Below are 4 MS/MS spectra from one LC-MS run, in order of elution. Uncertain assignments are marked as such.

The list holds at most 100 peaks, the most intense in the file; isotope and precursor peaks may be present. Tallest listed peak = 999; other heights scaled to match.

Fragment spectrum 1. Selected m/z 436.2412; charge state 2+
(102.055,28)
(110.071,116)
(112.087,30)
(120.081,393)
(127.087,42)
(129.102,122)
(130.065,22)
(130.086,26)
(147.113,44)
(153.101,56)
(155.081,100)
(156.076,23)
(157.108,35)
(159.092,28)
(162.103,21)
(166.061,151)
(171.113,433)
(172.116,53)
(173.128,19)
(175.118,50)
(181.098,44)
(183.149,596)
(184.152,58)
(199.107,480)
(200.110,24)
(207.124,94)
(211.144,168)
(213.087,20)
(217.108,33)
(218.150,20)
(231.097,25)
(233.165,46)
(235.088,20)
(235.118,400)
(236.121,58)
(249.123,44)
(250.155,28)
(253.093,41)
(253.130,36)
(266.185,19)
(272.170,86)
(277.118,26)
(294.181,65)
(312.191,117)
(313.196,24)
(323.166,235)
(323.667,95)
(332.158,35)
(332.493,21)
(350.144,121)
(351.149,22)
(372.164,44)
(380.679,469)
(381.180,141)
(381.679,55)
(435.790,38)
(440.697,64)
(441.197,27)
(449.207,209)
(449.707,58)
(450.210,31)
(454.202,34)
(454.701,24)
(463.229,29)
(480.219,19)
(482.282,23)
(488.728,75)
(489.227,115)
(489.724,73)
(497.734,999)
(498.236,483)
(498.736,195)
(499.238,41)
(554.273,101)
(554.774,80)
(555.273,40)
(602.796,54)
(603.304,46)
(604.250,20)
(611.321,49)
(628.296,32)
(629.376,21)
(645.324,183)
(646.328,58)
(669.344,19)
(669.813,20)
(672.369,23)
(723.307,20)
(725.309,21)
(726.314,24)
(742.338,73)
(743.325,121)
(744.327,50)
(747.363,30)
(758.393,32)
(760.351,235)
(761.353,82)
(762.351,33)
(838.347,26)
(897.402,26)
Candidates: unassigned

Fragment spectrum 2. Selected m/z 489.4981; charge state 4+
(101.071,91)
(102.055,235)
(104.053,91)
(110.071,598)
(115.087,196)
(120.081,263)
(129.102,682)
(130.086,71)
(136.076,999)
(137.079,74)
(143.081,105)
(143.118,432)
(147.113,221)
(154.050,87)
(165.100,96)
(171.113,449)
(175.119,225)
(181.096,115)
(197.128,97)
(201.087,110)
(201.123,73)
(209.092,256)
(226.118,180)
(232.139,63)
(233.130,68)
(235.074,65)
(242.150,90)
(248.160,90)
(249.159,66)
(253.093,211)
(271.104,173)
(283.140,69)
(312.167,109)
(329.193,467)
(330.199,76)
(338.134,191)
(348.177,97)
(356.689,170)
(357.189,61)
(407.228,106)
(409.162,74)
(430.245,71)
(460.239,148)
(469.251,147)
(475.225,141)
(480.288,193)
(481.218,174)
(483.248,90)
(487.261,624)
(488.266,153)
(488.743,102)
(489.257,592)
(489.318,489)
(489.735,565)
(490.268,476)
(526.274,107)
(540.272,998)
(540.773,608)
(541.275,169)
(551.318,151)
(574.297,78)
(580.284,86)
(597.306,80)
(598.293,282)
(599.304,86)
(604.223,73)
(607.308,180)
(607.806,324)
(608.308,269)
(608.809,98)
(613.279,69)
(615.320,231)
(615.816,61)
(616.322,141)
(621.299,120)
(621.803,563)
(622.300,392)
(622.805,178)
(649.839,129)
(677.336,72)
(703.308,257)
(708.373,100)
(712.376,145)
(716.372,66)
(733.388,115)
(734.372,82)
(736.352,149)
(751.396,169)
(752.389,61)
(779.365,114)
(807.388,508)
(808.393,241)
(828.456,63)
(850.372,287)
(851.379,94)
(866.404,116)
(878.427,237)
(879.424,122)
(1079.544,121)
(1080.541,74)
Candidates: unknown
A peptide near this m/z would explain some peaks: HDQFLRPANYPQGTPGR, 4+, precursor 489.25. Ions: y1+ 175.119, y2+ 232.139, b2+ 253.093, y3+ 329.193, y5+ 487.261, y6+ 615.320, y7+ 712.376, b9+ 1079.544

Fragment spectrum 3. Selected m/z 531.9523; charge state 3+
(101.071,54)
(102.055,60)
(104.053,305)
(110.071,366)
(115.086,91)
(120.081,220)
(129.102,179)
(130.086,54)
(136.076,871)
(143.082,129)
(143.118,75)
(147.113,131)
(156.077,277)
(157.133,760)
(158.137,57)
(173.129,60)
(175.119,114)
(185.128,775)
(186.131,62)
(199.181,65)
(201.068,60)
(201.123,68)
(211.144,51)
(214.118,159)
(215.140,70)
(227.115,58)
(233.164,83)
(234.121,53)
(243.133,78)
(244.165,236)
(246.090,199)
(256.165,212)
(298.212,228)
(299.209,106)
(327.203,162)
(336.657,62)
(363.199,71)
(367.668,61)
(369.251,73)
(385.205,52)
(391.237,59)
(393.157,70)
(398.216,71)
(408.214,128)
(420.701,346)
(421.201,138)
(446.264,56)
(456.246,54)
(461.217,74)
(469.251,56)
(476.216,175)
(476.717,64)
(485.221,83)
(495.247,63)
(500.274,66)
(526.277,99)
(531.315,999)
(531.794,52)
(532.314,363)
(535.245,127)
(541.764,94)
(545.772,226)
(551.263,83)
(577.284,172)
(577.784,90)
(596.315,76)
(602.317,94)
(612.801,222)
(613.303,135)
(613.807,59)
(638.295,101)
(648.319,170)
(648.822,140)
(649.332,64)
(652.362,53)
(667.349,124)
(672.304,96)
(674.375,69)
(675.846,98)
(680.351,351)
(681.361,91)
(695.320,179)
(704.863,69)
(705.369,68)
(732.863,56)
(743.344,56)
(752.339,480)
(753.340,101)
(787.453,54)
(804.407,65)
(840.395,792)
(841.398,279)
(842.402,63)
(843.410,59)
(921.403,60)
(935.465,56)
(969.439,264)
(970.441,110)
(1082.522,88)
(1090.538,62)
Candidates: not identified
A peptide near this m/z would explain some peaks: FLHAGPGYGGSC(cam)FPK, 3+, precursor 532.25. Ions: y1+ 147.113, y2+ 244.165, y3+ 391.237, b3+ 398.216, b5+ 526.277, y4+ 551.263, y5+ 638.295, b7+ 680.351, y6+ 695.320, y7+ 752.339, b8+ 843.410

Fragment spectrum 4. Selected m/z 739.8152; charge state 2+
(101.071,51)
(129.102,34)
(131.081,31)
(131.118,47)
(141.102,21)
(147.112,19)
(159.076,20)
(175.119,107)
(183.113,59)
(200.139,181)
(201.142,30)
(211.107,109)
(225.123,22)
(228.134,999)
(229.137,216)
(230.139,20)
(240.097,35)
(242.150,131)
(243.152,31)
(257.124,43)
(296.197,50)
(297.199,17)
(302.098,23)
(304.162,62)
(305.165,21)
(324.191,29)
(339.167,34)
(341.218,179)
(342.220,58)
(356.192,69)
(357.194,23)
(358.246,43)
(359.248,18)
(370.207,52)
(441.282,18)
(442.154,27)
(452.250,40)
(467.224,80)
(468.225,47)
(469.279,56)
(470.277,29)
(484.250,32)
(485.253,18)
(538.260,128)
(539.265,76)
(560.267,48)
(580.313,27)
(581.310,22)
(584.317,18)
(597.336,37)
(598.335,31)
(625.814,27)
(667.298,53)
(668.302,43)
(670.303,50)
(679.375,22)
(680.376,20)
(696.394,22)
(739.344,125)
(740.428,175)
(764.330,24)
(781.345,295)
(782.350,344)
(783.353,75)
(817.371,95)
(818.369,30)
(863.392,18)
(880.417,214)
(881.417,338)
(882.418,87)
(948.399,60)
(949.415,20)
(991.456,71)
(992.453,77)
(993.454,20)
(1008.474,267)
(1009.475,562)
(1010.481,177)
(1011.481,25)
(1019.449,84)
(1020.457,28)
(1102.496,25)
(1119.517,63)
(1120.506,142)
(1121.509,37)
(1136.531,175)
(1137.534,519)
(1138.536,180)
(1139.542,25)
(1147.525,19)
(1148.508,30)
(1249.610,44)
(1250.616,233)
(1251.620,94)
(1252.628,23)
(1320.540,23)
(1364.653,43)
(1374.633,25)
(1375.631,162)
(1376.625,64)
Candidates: unidentified

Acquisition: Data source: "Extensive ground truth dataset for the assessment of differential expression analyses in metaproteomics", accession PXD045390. The proteins had been digested by trypsin. The spectra come from Orbitrap Exploris 480, and fragmentation was by HCD.